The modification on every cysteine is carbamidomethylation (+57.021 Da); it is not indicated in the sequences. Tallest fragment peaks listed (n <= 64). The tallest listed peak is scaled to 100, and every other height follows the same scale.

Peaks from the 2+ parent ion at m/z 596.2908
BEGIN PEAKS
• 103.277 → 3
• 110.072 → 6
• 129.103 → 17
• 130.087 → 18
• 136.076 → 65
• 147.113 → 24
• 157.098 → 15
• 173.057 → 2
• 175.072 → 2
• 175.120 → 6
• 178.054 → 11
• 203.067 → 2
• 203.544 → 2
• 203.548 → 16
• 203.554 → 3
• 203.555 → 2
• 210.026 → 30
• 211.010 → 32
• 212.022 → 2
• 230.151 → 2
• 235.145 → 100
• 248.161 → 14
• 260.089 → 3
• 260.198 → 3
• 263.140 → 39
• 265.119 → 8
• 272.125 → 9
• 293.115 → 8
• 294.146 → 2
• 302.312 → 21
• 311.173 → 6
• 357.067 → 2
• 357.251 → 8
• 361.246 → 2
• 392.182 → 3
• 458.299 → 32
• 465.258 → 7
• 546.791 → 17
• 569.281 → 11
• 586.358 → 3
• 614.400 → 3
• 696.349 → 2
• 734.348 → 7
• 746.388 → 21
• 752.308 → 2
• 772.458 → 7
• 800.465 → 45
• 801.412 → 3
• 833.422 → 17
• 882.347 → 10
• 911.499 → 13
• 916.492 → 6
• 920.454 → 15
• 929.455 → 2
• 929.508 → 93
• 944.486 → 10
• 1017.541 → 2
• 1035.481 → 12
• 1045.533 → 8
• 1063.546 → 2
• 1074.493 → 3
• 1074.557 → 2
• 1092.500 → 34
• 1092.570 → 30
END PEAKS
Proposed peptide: VGDSSCQPTIK
Estimated probability: 99%
PTMs: only the fixed ones; Formula: C48H82N14O19S; Share of listed intensity explained: 25%; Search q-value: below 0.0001; Source protein: Zona pellucida sperm-binding protein 2 (ZP2, Q9BH10); Protein positions: 393-403; Taxon: Bos taurus; Stretches of unproven order: none
Ions assigned:
BEGIN PEAKS
• 103.277 → 3 "?"
• 110.072 → 6 "?"
• 129.103 → 17 "a2"
• 130.087 → 18 "y1-NH3"
• 136.076 → 65 "?"
• 147.113 → 24 "y1"
• 157.098 → 15 "b2"
• 173.057 → 2 "?"
• 175.072 → 2 "?"
• 175.120 → 6 "?"
• 178.054 → 11 "?"
• 203.067 → 2 "?"
• 203.544 → 2 "?"
• 203.548 → 16 "?"
• 203.554 → 3 "?"
• 203.555 → 2 "?"
• 210.026 → 30 "?"
• 211.010 → 32 "?"
• 212.022 → 2 "?"
• 230.151 → 2 "?"
• 235.145 → 100 "?"
• 248.161 → 14 "?"
• 260.089 → 3 "internal GDS"
• 260.198 → 3 "y2"
• 263.140 → 39 "?"
• 265.119 → 8 "?"
• 272.125 → 9 "b3"
• 293.115 → 8 "?"
• 294.146 → 2 "?"
• 302.312 → 21 "?"
• 311.173 → 6 "?"
• 357.067 → 2 "?"
• 357.251 → 8 "?"
• 361.246 → 2 "y3"
• 392.182 → 3 "?"
• 458.299 → 32 "y4"
• 465.258 → 7 "?"
• 546.791 → 17 "?"
• 569.281 → 11 "?"
• 586.358 → 3 "y5"
• 614.400 → 3 "?"
• 696.349 → 2 "?"
• 734.348 → 7 "?"
• 746.388 → 21 "y6"
• 752.308 → 2 "?"
• 772.458 → 7 "?"
• 800.465 → 45 "?"
• 801.412 → 3 "?"
• 833.422 → 17 "y7"
• 882.347 → 10 "?"
• 911.499 → 13 "?"
• 916.492 → 6 "?"
• 920.454 → 15 "y8"
• 929.455 → 2 "?"
• 929.508 → 93 "?"
• 944.486 → 10 "?"
• 1017.541 → 2 "?"
• 1035.481 → 12 "y9"
• 1045.533 → 8 "?"
• 1063.546 → 2 "?"
• 1074.493 → 3 "y10-H2O"
• 1074.557 → 2 "?"
• 1092.500 → 34 "y10"
• 1092.570 → 30 "?"
END PEAKS

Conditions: Sample origin: Bos taurus. Experimental condition: material: in vitro matured oocytes (pool of 200). Proteins were proteolysed with trypsin. Data were collected on Q Exactive.